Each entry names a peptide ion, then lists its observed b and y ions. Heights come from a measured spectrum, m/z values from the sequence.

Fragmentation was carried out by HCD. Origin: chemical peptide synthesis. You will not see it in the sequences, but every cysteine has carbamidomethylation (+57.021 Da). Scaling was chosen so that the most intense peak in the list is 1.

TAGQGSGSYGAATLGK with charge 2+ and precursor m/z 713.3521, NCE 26
ion 147.11: 0.04 "y1"
ion 173.09: 0.32 "b2"
ion 204.13: 0.28 "y2"
ion 230.11: 0.07 "b3"
ion 317.22: 0.15 "y3"
ion 358.17: 0.27 "b4"
ion 415.19: 0.07 "b5"
ion 418.27: 0.17 "y4"
ion 489.30: 0.13 "y5"
ion 502.23: 0.04 "b6"
ion 534.77: 0.03 "y12++"
ion 559.25: 0.01 "b7"
ion 560.34: 0.05 "y6"
ion 598.80: 0.16 "y13++"
ion 617.36: 0.26 "y7"
ion 627.31: 0.50 "y14++"
ion 646.28: 0.02 "b8"
ion 662.83: 0.07 "y15++"
ion 780.43: 0.19 "y8"
ion 809.34: 0.03 "b9"
ion 867.46: 0.15 "y9"
ion 924.48: 0.46 "y10"
ion 937.40: 0.02 "b11"
ion 1008.44: 0.04 "b12"
ion 1011.51: 0.31 "y11"
ion 1068.53: 1.00 "y12"
ion 1109.49: 0.03 "b13"
ion 1196.59: 0.03 "y13"
ion 1222.57: 0.04 "b14"
ion 1253.61: 0.19 "y14"

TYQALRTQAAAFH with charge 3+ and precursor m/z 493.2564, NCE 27
ion 156.08: 0.26 "y1"
ion 265.12: 0.16 "b2"
ion 303.15: 0.08 "y2"
ion 374.18: 0.03 "y3"
ion 393.18: 0.02 "b3"
ion 445.22: 0.03 "y4"
ion 451.24: 0.03 "y8++"
ion 464.21: 0.02 "b4"
ion 507.78: 0.13 "y9++"
ion 516.26: 0.03 "y5"
ion 543.30: 0.45 "y10++"
ion 607.33: 1.00 "y11++"
ion 688.86: 0.07 "y12++"
ion 745.36: 0.01 "y7"

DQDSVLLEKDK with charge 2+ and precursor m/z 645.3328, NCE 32
ion 147.11: 0.18 "y1"
ion 244.09: 0.92 "b2"
ion 262.14: 0.28 "y2"
ion 359.12: 0.41 "b3"
ion 373.23: 0.02 "y6++"
ion 390.23: 0.44 "y3"
ion 446.15: 0.21 "b4"
ion 466.28: 0.03 "y8++"
ion 519.28: 0.50 "y4"
ion 523.79: 0.10 "y9++"
ion 545.22: 0.08 "b5"
ion 587.82: 0.12 "y10++"
ion 632.36: 0.59 "y5"
ion 658.30: 0.07 "b6"
ion 745.45: 1.00 "y6"
ion 771.39: 0.01 "b7"
ion 844.51: 0.35 "y7"
ion 931.55: 0.49 "y8"
ion 1046.57: 0.95 "y9"
ion 1143.55: 0.05 "b10"